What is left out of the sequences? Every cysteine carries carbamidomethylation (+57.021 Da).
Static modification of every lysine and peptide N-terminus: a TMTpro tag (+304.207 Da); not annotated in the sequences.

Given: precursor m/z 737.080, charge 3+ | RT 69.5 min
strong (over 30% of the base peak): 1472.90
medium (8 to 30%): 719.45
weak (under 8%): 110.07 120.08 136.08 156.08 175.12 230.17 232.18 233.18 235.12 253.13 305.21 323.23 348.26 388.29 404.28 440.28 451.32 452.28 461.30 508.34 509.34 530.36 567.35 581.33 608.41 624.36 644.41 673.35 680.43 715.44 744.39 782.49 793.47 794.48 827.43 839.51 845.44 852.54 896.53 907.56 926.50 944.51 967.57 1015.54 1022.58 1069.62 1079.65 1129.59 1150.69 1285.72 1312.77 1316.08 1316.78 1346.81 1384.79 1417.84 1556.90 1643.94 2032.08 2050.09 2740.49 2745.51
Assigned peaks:
b_4: 845.44
H immonium: 110.07
b_4-H2O: 827.43
whole tag: 305.21
y_6: 896.53
y_7: 967.57
F immonium: 120.08
y_2: 253.13
b_7: 1129.59
b_5: 944.51
b_5-H2O: 926.50
b_3: 744.39
b_6: 1015.54
Y immonium: 136.08
b_2: 581.33
internal-GGPK: 644.41
b_1: 452.28
y_2-H2O: 235.12
y_5: 839.51
y_1: 156.08
y_4: 782.49
Candidate: FEYTVANLAGGPKPH
Est. probability: 99%
PTMs: only the fixed ones | Formula: C90[13C]14H159N21[15N]4O27 | Explained intensity: 26% | Backbone bonds with an ion: 13 of 14 | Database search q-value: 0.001 | Protein match: Lysophosphatidic acid phosphatase type 6 (Acp6, F6Q1U6) | Residues: 77-91 | Protein's organism: Rattus norvegicus | Precursor neutral mass: 2208.218 Da | Order not shown by the fragments: P12-K13

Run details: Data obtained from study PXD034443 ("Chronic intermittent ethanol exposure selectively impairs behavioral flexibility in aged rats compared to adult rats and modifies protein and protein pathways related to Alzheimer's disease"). The sample analysed here came from Rattus norvegicus. Sample conditions: material: hippocampus; time: aged (70 weeks old at start); tmt mix: ethanol gavage and water gavage rats; fraction: 13. The enzyme used for digestion was trypsin. Instrument = Q Exactive HF.